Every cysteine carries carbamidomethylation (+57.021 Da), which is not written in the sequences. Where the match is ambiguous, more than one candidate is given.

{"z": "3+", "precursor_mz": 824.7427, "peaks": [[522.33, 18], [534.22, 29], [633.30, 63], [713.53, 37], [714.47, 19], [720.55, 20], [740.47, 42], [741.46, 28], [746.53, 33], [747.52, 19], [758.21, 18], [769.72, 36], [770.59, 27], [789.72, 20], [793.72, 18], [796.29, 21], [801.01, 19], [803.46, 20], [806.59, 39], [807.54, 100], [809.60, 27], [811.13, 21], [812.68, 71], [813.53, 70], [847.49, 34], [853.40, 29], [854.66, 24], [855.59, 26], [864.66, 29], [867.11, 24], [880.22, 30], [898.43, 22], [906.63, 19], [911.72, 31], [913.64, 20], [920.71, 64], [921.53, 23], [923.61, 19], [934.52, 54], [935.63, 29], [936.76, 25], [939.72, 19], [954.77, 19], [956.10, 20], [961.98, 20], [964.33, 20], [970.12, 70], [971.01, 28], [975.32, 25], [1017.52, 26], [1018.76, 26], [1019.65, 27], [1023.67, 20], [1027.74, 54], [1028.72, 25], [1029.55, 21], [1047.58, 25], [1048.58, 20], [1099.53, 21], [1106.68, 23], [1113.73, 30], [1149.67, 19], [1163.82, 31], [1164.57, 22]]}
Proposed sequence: MRDFFEIVNCLLSTLVDSANK
Certainty: almost certain
PTMs: only the fixed ones
Formula: C108H174N28O34S2
Calculated monoisotopic mass: 2471.2189 Da
Precursor mass error: -5.1 ppm
Bonds covered: 10 of 20
Neutral mass: 2471.206 Da
Order not fixed by the main ion series: M1-F4, F5-L11, S18-A19
Ion assignments: 534.22 is y5, 633.30 is y6, 713.53 is b11^2, 746.53 is y7, 747.52 is y7+i, 769.72 is b12^2, 847.49 is y8, 920.71 is b15^2, 934.52 is y9, 935.63 is y9+i, 961.98 is y17^2, 970.12 is b16^2, 1027.74 is b17^2, 1047.58 is y10, 1048.58 is y10+i, 1106.68 is b19^2, 1163.82 is b20^2

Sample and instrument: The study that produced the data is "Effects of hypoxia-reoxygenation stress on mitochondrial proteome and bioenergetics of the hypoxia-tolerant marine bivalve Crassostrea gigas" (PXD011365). The sample was prepared from Magallana gigas. Digestion protease: trypsin. Fragment tolerance: 0.5 m/z.